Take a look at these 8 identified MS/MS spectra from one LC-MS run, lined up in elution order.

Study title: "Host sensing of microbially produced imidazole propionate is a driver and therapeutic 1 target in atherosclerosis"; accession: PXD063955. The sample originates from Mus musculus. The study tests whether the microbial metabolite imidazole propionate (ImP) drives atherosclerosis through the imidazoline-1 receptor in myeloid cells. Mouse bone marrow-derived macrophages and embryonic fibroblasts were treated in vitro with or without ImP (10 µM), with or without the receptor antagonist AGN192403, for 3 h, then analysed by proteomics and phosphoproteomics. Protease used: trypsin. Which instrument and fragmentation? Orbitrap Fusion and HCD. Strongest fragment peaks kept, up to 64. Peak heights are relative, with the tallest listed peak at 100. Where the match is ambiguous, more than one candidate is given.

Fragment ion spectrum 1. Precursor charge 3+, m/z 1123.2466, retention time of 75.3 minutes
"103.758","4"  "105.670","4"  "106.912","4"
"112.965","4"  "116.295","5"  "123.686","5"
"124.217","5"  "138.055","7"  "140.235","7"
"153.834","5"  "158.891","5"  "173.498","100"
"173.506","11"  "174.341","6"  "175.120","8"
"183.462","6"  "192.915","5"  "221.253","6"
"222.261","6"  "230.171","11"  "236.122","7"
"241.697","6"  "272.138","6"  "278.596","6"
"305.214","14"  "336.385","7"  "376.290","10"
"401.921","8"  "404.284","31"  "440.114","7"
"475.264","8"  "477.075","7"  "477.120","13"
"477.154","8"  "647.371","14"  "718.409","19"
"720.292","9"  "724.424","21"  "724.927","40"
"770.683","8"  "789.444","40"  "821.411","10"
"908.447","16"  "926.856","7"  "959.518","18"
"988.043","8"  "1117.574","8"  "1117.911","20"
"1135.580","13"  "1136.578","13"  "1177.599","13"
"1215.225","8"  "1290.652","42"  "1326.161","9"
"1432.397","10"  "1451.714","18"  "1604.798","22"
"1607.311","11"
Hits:
#1 [TMTpro]-VNEAAPEK[TMTpro]PQEDSGTAGGISSTSASVNR - high, 90%
Modifications: a TMTpro tag on the N-terminus and a TMTpro tag on K8; Formula: C127[13C]14H233N37[15N]4O53; Share of listed intensity explained: 36%; Protein's organism: Mus musculus; Order taken from the database: N2-E3, P6-K8, P9-D12, S13-A16, G17-I19, S21-A24, S25-N27
Matched peaks: y1 175.120 | y2-NH3 272.138 | whole tag 305.214 | a1 376.290 | b1 404.284 | y4 475.264 | b3 647.371 | b4 718.409 | b8 2+ 724.424 | b5 789.444 | y8 821.411 | y9 908.447 | precursor-NH3 3+ 1117.574 | precursor-NH3 3+ 13C 1117.911 | y12 1135.580 | y12 13C 1136.578 | y16 1451.714

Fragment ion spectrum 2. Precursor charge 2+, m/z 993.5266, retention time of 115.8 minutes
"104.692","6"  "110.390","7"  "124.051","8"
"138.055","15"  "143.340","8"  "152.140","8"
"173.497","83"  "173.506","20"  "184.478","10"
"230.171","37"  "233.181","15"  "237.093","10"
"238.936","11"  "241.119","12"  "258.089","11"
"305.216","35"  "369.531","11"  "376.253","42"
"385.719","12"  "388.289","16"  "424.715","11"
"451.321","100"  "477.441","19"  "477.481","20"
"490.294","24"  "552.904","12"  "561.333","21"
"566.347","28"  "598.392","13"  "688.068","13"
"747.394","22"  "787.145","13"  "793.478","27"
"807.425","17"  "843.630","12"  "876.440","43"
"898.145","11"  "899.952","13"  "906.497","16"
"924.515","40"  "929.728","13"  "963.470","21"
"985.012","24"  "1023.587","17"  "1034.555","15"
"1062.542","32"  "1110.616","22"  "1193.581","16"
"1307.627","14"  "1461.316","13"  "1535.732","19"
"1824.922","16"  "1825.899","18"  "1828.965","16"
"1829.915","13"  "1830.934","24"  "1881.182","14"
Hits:
#1 [TMTpro]-ANAGEESVMNLDK[TMTpro] - very high, 99%
Modifications: a TMTpro tag on the N-terminus and a TMTpro tag on K13; Formula: C71[13C]14H142N18[15N]4O29S; Share of listed intensity explained: 49%; Protein's organism: Mus musculus; Order taken from the database: G4-E5
Matched peaks: whole tag 305.216 | b1 376.253 | y1 451.321 | b2 490.294 | b3 561.333 | y2 566.347 | b5 747.394 | y4 793.478 | b6 876.440 | y5-H2O 906.497 | y5 924.515 | b7 963.470 | precursor-NH3 2+ 985.012 | y6 1023.587 | b8 1062.542 | y7 1110.616 | b9 1193.581 | b10 1307.627 | b12 1535.732

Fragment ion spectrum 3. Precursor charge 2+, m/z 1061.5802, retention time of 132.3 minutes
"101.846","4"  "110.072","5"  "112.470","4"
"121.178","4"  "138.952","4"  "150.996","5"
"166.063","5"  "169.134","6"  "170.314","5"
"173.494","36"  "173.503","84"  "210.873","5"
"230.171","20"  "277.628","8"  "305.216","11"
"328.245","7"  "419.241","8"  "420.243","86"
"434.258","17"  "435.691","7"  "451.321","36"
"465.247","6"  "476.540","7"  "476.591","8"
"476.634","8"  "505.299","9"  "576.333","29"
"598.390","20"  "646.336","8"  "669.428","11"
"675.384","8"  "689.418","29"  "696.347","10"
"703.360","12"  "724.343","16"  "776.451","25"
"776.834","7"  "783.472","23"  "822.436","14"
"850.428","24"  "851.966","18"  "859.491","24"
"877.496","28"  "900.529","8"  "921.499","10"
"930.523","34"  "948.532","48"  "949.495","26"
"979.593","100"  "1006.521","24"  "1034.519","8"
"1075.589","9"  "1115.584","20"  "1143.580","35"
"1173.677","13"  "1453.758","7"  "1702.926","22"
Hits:
#1 [TMTpro]-DPEGFVGHPVNAFK[TMTpro] - very high, 99%
Modifications: a TMTpro tag on the N-terminus and a TMTpro tag on K14; Formula: C86[13C]14H150N20[15N]4O26; Share of listed intensity explained: 48%; Protein's organism: Mus musculus; Order taken from the database: P2-E3, P9-V10
Matched peaks: immonium H 110.072 | whole tag 305.216 | b1 420.243 | y1 451.321 | y2 598.390 | b3 646.336 | y3 669.428 | b4 703.360 | y4 783.472 | a5 822.436 | b5 850.428 | y13 2+ 851.966 | a6 921.499 | b6 949.495 | y6 979.593 | b7 1006.521 | a8 1115.584 | b8 1143.580 | y8 1173.677 | y13 1702.926

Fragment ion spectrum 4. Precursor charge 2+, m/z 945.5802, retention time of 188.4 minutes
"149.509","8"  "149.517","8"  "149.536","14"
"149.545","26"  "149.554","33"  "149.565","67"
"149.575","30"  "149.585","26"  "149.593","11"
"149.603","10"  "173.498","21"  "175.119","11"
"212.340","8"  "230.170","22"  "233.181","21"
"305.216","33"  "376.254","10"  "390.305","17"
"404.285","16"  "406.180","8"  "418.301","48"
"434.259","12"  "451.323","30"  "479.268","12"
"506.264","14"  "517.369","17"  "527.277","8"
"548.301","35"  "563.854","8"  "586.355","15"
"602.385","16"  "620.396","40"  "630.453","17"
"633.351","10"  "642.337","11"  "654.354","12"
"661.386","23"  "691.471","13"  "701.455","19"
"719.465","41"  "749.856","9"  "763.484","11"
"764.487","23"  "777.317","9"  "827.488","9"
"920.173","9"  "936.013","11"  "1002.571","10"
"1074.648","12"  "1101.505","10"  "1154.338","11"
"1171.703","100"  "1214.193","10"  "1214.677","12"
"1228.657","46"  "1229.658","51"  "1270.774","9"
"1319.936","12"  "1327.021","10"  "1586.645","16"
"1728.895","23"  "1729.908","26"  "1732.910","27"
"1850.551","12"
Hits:
#1 [TMTpro]-LTTVPPNVAELK[TMTpro] - very high, 99%
Modifications: a TMTpro tag on the N-terminus and a TMTpro tag on K12; Formula: C74[13C]14H150N16[15N]4O24; Share of listed intensity explained: 33%; Protein's organism: Mus musculus; Order taken from the database: P6-V8, A9-L11
Matched peaks: whole tag 305.216 | a1 390.305 | b1 418.301 | y1 451.323 | y8 2+ 586.355 | b3-H2O 602.385 | b3 620.396 | a4 691.471 | b4-H2O 701.455 | b4 719.465 | y4 764.487 | y7 1074.648 | y8 1171.703 | y9 1270.774

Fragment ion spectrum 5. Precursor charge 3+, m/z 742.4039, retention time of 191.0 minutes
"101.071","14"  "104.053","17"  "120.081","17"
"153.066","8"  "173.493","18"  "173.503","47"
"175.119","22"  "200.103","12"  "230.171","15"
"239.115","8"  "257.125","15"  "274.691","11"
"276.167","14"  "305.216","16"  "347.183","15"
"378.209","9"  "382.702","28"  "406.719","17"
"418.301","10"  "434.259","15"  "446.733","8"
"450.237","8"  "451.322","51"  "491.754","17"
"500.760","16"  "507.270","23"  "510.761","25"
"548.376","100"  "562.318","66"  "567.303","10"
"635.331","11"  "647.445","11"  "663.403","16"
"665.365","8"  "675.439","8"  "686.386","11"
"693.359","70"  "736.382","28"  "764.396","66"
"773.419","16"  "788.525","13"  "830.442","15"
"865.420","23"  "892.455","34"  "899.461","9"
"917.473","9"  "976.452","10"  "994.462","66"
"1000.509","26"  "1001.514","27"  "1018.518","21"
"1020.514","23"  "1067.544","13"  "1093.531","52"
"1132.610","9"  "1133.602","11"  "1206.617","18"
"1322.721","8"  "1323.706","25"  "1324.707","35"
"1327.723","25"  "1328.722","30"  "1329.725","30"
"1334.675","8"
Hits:
#1 [TMTpro]-FSFSGSTLVSSSADPK[TMTpro] - very high, 99%
Modifications: a TMTpro tag on the N-terminus and a TMTpro tag on K16; Formula: C87[13C]14H159N19[15N]4O32; Share of listed intensity explained: 24%; Protein's organism: Mus musculus; Order taken from the database: F1-F3, L8-A13
Matched peaks: immonium F 120.081 | y2 2+ 274.691 | whole tag 305.216 | y1 451.322 | y2 548.376 | y3 663.403 | b3 686.386 | b4 773.419 | b5 830.442 | b6-H2O 899.461 | b6 917.473 | b7-H2O 1000.509 | b7-H2O 13C 1001.514 | b7 1018.518
Another precursor seems to contribute: [TMTpro]-EQMAQQLVEETQGFQR, 3+, precursor 742.71. Ions: y1 175.119 | y4 507.270 | b2 562.318 | y5 635.331 | b3 693.359 | y6 736.382 | b4 764.396 | y7 865.420 | b5 892.455 | y8 994.462 | b6 1020.514 | y9 1093.531 | b7 1133.602 | y10 1206.617 | y11 1334.675

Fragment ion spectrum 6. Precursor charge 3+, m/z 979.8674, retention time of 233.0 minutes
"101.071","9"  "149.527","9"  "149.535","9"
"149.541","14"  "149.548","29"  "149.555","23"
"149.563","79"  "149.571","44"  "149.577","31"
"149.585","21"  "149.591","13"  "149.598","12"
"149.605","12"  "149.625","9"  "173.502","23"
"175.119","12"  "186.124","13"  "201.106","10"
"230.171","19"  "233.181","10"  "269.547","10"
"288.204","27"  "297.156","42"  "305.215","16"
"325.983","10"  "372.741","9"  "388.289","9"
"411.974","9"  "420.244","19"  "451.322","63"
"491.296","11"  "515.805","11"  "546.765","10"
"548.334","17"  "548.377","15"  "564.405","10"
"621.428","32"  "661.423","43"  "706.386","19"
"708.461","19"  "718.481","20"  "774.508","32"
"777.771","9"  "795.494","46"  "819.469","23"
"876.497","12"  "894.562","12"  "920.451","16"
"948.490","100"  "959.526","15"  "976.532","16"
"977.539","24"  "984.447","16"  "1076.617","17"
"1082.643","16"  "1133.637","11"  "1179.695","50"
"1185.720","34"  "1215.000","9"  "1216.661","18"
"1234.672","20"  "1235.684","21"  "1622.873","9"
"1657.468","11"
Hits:
#1 [TMTpro]-WTNLGTVGTPMPAQPSTVSSGLK[TMTpro] - very high, 99%
Modifications: a TMTpro tag on the N-terminus and a TMTpro tag on K23; Formula: C118[13C]14H215N29[15N]4O39S; Share of listed intensity explained: 37%; Protein's organism: Mus musculus; Order taken from the database: T2-N3, P10-Q14, S16-T17
Matched peaks: immonium Q 101.071 | internal PAQ 297.156 | whole tag 305.215 | y1 451.322 | b1 491.296 | y2 564.405 | y3 621.428 | b3 706.386 | y4 708.461 | y5 795.494 | b4 819.469 | b5 876.497 | y6 894.562 | b6-H2O 959.526 | b6 977.539 | b7 1076.617 | y8 1082.643 | b8 1133.637 | y9 1179.695 | b9-H2O 1216.661 | b9 1234.672 | b9 13C 1235.684

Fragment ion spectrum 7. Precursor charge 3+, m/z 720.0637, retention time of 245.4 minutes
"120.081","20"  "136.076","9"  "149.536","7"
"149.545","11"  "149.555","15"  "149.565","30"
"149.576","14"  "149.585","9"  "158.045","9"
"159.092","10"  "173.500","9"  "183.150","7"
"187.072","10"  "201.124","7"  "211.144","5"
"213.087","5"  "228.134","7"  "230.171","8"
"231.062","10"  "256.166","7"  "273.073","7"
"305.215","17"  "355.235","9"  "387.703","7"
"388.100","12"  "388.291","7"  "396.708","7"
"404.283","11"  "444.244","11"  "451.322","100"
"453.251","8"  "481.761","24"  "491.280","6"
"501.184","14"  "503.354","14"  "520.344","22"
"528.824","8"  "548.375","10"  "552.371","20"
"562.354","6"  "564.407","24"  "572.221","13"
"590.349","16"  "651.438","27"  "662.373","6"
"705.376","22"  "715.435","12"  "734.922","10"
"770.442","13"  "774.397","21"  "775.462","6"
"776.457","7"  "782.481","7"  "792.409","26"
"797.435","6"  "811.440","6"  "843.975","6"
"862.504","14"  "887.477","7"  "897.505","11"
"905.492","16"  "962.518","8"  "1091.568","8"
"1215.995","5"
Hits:
#1 [TMTpro]-DAVDSLGEAVDMSIK[TMTpro] - high, 90%
Modifications: a TMTpro tag on the N-terminus and a TMTpro tag on K15; Formula: C80[13C]14H158N18[15N]4O32S; Share of listed intensity explained: 39%; Protein's organism: Mus musculus; Order taken from the database: D1-A2, A9-V10
Matched peaks: whole tag 305.215 | y1 451.322 | b2 491.280 | a3 562.354 | y2 564.407 | b3 590.349 | y3 651.438 | b4 705.376 | b5-H2O 774.397 | y4 782.481 | b5 792.409 | b6-H2O 887.477 | y5 897.505 | b6 905.492 | b7 962.518 | b8 1091.568

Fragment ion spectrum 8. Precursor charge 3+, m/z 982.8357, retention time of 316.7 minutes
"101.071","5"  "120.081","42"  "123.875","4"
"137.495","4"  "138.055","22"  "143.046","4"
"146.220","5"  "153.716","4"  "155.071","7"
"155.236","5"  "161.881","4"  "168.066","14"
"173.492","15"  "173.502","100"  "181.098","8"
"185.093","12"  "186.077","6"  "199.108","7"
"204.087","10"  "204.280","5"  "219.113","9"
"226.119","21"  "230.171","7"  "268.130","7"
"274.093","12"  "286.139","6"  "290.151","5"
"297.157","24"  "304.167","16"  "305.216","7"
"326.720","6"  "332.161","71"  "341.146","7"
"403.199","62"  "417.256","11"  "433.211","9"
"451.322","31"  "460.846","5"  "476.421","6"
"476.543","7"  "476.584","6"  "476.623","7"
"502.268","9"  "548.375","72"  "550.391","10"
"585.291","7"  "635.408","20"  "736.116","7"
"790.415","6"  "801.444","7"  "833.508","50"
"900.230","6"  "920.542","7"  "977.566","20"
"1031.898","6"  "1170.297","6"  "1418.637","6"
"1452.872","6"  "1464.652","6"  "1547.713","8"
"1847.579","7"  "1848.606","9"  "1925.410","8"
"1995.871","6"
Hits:
#1 [Acetyl]-AAFAVDPQAPTLGSEPMMLGSPTSPK[TMTpro] - high, 90%
Modifications: acetylation on the N-terminus and a TMTpro tag on K26; Formula: C124[13C]7H209N29[15N]2O41S2; Share of listed intensity explained: 59%; Protein's organism: Mus musculus; Order taken from the database: A1-A2, D6-L19, P22-T23
Matched peaks: immonium Q 101.071 | immonium F 120.081 | internal PT-H2O 181.098 | b2 185.093 | internal PT 199.108 | internal AF 219.113 | internal PQ 226.119 | internal AVD 286.139 | internal AFA 290.151 | internal PQA 297.157 | a3 304.167 | whole tag 305.216 | b3 332.161 | internal DPQ 341.146 | b4 403.199 | y5 2+ 417.256 | internal FAVD 433.211 | y1 451.322 | b5 502.268 | y2 548.375 | internal PTLGSE 585.291 | y3 635.408 | y5 833.508 | y6 920.542 | y7 977.566